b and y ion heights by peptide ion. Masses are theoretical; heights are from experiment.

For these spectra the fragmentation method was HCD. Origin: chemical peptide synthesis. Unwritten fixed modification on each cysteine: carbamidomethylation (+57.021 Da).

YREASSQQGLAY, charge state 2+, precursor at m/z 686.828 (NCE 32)
#1 182.0812 (48) = y1
#2 253.1183 (51) = y2
#3 320.1717 (5) = b2
#4 347.6614 (1) = b6^2
#5 366.2024 (2) = y3
#6 411.6907 (8) = b7^2
#7 423.2238 (1) = y4
#8 449.2143 (6) = b3
#9 475.7200 (12) = b8^2
#10 504.2307 (50) = b9^2
#11 520.2514 (13) = b4
#12 551.2824 (2) = y5
#13 560.7727 (5) = b10^2
#14 596.2913 (3) = b11^2
#15 607.2834 (13) = b5
#16 694.3155 (11) = b6
#17 822.3741 (34) = b7
#18 950.4326 (23) = b8
#19 1007.4541 (100) = b9
#20 1120.5382 (40) = b10
#21 1191.5753 (12) = b11
#22 1209.5858 (1) = y11

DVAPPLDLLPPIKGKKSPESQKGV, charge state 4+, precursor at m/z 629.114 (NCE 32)
#1 118.0863 (2) = y1
#2 175.1077 (5) = y2
#3 215.1026 (100) = b2
#4 286.1397 (23) = b3
#5 303.2027 (13) = y3
#6 372.6980 (9) = y7^2
#7 383.1925 (2) = b4
#8 416.2140 (2) = y8^2
#9 424.9138 (2) = y12^3
#10 431.2613 (1) = y4
#11 480.2614 (1) = y9^2
#12 494.9595 (3) = y14^3
#13 518.2933 (6) = y5
#14 527.3104 (25) = y15^3
#15 544.3090 (1) = y10^2
#16 565.0051 (1) = y16^3
#17 572.8196 (7) = y11^2
#18 602.6998 (1) = y17^3
#19 636.8671 (8) = y12^2
#20 641.0421 (2) = y18^3
#21 678.7368 (3) = y19^3
#22 685.4081 (20) = b13^2
#23 693.4092 (3) = y13^2
#24 695.0648 (1) = b20^3
#25 711.0877 (31) = y20^3
#26 741.9355 (12) = y14^2
#27 743.4386 (75) = y21^3
#28 767.1177 (3) = y22^3
#29 790.4620 (46) = y15^2
#30 821.4404 (1) = b8
#31 831.4207 (5) = y8
#32 847.0040 (6) = y16^2
#33 903.5460 (3) = y17^2
#34 959.5156 (3) = y9
#35 961.0595 (10) = y18^2
#36 998.5775 (1) = b19^2
#37 1017.6015 (4) = y19^2
#38 1066.1279 (15) = y20^2
#39 1087.6106 (1) = y10
#40 1144.6321 (2) = y11

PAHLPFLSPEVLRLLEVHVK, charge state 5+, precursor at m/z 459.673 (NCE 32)
#1 147.1128 (15) = y1
#2 169.0972 (4) = b2
#3 192.1237 (3) = y3^2
#4 210.1237 (2) = b4^2
#5 241.6579 (7) = y4^2
#6 242.1499 (2) = y6^3
#7 246.1812 (18) = y2
#8 258.6501 (16) = b5^2
#9 306.1561 (50) = b3
#10 332.1843 (10) = b6^2
#11 383.2401 (11) = y3
#12 388.7263 (4) = b7^2
#13 419.2401 (63) = b4
#14 432.2423 (7) = b8^2
#15 477.9609 (100) = y12^3
#16 482.3085 (11) = y4
#17 497.3138 (6) = y8^2
#18 506.9716 (6) = y13^3
#19 516.2929 (7) = b5
#20 553.8558 (24) = y9^2
#21 603.3901 (39) = y10^2
#22 611.3511 (5) = y5
#23 663.3613 (44) = b6
#24 667.9114 (45) = y11^2
#25 716.4377 (43) = y12^2
#26 759.9537 (23) = y13^2
#27 776.4454 (6) = b7
#28 816.4958 (5) = y14^2
#29 863.4774 (4) = b8
#30 890.0300 (2) = y15^2

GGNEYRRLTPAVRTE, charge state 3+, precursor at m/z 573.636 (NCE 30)
#1 115.0502 (4) = b2
#2 148.0604 (14) = y1
#3 229.0931 (6) = b3
#4 249.1081 (16) = y2
#5 336.6874 (48) = y6^2
#6 358.1357 (5) = b4
#7 387.2112 (4) = y7^2
#8 405.2092 (2) = y3
#9 417.2043 (32) = b7^2
#10 473.7463 (8) = b8^2
#11 504.2776 (7) = y4
#12 521.8038 (11) = y9^2
#13 524.2701 (20) = b9^2
#14 575.3148 (15) = y5
#15 608.3151 (27) = b11^2
#16 657.8493 (21) = b12^2
#17 672.3675 (100) = y6
#18 677.3002 (2) = b6
#19 681.3860 (2) = y11^2
#20 773.4152 (13) = y7
#21 886.4993 (10) = y8

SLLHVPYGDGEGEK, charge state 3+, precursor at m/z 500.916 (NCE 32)
#1 147.1128 (9) = y1
#2 201.1234 (16) = b2
#3 226.1368 (1) = b4^2
#4 260.1241 (1) = y5^2
#5 275.6710 (3) = b5^2
#6 276.1554 (3) = y2
#7 314.2074 (1) = b3
#8 317.6376 (2) = y6^2
#9 324.1974 (8) = b6^2
#10 333.1768 (32) = y3
#11 346.1483 (1) = y7^2
#12 405.7291 (1) = b7^2
#13 427.6800 (1) = y8^2
#14 434.2398 (1) = b8^2
#15 451.2664 (34) = b4
#16 462.2195 (7) = y4
#17 476.2064 (18) = y9^2
#18 491.7533 (1) = b9^2
#19 519.2409 (55) = y5
#20 525.7405 (1) = y10^2
#21 550.3348 (61) = b5
#22 594.2700 (4) = y11^2
#23 634.2679 (24) = y6
#24 647.3875 (16) = b6
#25 650.8120 (7) = y12^2
#26 691.2893 (100) = y7
#27 707.3541 (1) = y13^2
#28 810.4509 (2) = b7
#29 854.3527 (24) = y8
#30 867.4723 (1) = b8
#31 951.4054 (67) = y9
#32 982.4993 (1) = b9
#33 1039.5208 (1) = b10
#34 1050.4739 (15) = y10

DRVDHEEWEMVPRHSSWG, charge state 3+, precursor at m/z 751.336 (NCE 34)
#1 262.1186 (6) = y2
#2 312.1484 (30) = b5^2
#3 376.6697 (50) = b6^2
#4 441.1910 (68) = b7^2
#5 486.2307 (52) = b4
#6 534.2307 (36) = b8^2
#7 573.2416 (6) = y5
#8 598.7520 (75) = b9^2
#9 623.2896 (31) = b5
#10 664.2722 (12) = b10^2
#11 752.3322 (19) = b6
#12 826.3954 (100) = y7
#13 881.3748 (38) = b7
#14 925.4639 (16) = y8
#15 952.4288 (6) = b15^2
#16 1056.5044 (32) = y9
#17 1067.4541 (12) = b8
#18 1185.5470 (18) = y10
#19 1196.4967 (8) = b9